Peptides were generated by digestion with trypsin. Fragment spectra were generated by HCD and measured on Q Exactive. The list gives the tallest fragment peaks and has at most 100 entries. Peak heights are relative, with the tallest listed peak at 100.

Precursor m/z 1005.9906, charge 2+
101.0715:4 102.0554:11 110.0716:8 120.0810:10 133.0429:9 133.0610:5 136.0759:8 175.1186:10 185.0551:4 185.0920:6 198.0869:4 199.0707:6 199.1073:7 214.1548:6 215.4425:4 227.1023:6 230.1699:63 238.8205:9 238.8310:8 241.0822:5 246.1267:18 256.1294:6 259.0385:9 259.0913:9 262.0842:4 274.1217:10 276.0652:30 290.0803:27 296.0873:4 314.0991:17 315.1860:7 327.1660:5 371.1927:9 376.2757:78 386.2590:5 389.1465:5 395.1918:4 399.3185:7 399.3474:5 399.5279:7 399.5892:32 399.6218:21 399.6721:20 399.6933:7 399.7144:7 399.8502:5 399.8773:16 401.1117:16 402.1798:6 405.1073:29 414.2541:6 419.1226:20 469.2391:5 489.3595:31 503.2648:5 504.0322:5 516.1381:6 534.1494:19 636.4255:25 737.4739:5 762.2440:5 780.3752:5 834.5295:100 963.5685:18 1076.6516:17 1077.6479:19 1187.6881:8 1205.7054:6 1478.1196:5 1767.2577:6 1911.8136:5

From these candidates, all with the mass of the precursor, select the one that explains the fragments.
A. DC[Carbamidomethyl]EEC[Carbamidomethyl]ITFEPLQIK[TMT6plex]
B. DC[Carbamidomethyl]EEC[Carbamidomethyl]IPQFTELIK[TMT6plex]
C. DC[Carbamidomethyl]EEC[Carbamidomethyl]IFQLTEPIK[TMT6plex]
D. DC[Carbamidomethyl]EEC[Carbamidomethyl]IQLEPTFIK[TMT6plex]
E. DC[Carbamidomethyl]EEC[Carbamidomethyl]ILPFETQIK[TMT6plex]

D: DC[Carbamidomethyl]EEC[Carbamidomethyl]IQLEPTFIK[TMT6plex]. Matched ions (b and y): 5 for A, 5 for B, 5 for C, 10 for D and 5 for E.

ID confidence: 99%
Labelled peaks: {"immonium Q": 101.07, "immonium E": 102.06, "immonium F": 120.08, "immonium C(cam)": 133.04, "whole tag": 230.17, "b2": 276.07, "internal-QLE": 371.19, "y1": 376.28, "internal-C[Carbamidomethyl]EE-H2O": 401.11, "internal-C[Carbamidomethyl]IQ": 402.18, "b3": 405.11, "internal-C[Carbamidomethyl]EE": 419.12, "y2": 489.36, "b4-H2O": 516.14, "b4": 534.15, "y3": 636.43, "y4": 737.47, "y5": 834.53, "y6": 963.57, "y7": 1076.65, "y7 isotope": 1077.65, "y8-NH3": 1187.69}